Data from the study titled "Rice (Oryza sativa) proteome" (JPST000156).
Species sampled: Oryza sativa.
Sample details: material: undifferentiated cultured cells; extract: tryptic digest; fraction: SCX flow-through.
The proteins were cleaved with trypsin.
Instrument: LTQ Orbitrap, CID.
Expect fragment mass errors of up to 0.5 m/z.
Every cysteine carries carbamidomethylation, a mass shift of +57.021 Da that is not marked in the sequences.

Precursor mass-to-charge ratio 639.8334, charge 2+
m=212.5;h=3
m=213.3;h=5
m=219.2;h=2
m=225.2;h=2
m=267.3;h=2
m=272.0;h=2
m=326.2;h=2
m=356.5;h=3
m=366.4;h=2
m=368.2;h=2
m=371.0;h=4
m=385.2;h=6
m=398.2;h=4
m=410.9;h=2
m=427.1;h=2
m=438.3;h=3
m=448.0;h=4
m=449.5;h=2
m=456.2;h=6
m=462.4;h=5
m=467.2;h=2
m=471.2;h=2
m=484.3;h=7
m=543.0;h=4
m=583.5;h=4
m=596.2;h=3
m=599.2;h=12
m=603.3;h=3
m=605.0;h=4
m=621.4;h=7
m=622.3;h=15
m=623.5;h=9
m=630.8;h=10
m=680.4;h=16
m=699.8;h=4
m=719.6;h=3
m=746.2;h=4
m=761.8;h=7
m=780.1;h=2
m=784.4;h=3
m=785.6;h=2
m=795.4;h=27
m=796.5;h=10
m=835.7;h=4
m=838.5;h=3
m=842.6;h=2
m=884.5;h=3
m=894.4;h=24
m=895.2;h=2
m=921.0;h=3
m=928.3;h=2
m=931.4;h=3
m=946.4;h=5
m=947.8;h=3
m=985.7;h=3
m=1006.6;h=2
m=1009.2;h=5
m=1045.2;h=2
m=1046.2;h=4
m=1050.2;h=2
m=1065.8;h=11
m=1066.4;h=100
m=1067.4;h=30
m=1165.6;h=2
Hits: {"LVGDVDFAEVSK": "99%"}
Modified residues: none; Chemical formula: C57H91N13O20; Precursor mass error: +1.5 ppm; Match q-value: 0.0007; Neutral mass: 1277.652 Da; Residues the ladder does not order: G3-D4, V10-K12
Fragment ions:
213.3 b2+
385.2 b4+
398.2 y7++
456.2 a5+
462.4 y4+
484.3 b5+
599.2 b6+
630.8 parent-H2O++
680.4 y6+
746.2 b7+
795.4 y7+
796.5 y7+ isotope
894.4 y8+
895.2 y8+ isotope
928.3 b9-H2O+
946.4 b9+
1066.4 y10+
1067.4 y10+ isotope
1165.6 y11+